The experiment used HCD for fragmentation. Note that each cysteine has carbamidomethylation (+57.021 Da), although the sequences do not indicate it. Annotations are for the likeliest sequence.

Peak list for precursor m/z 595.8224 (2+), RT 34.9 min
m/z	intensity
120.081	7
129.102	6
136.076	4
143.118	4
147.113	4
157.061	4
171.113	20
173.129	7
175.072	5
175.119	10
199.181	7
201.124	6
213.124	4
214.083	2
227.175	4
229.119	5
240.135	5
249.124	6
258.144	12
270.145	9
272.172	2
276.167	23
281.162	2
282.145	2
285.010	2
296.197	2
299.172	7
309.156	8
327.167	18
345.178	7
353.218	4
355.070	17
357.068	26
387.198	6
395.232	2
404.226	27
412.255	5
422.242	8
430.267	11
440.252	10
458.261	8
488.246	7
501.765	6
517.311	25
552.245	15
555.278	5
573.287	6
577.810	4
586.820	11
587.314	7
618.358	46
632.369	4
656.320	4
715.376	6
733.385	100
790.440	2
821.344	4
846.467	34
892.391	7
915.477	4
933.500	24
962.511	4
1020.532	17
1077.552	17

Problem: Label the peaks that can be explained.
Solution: {"175.119": "y1", "276.167": "y2", "404.226": "y3", "517.311": "y4", "618.358": "y5", "733.385": "y6", "846.467": "y7", "933.500": "y8", "1020.532": "y9", "1077.552": "y10", "171.113": "b2", "258.144": "b3", "345.178": "b4", "458.261": "b5", "573.287": "b6", "915.477": "b9", "387.198": "y3-NH3", "715.376": "y6-H2O", "501.765": "y9-H2O²⁺", "240.135": "b3-H2O", "327.167": "b4-H2O", "440.252": "b5-H2O", "555.278": "b6-H2O", "656.320": "b7-H2O", "143.118": "a2", "430.267": "a5", "586.820": "p-H2O²⁺", "587.314": "p-NH3²⁺", "157.061": "int SS-H2O", "173.129": "int SL-CO", "175.072": "int SS", "201.124": "int SL", "229.119": "int LD"}

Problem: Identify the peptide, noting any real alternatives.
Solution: LGSSLDTLQTR - almost certain

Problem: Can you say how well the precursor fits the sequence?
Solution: The error is 0.0 ppm, given a calculated m/z of 595.8224.

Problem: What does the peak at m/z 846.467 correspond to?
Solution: The identity of the m/z 846.467 peak is y7: the last 7 residues (LDTLQTR), charge 1+.

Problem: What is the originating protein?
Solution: Cyclic nucleotide-gated channel alpha-3 (CNGA3, Q16281), residues 633 to 643.

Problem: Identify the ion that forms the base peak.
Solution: What appears at m/z 733.385 is y6, namely the last 6 residues (DTLQTR), charge 1+.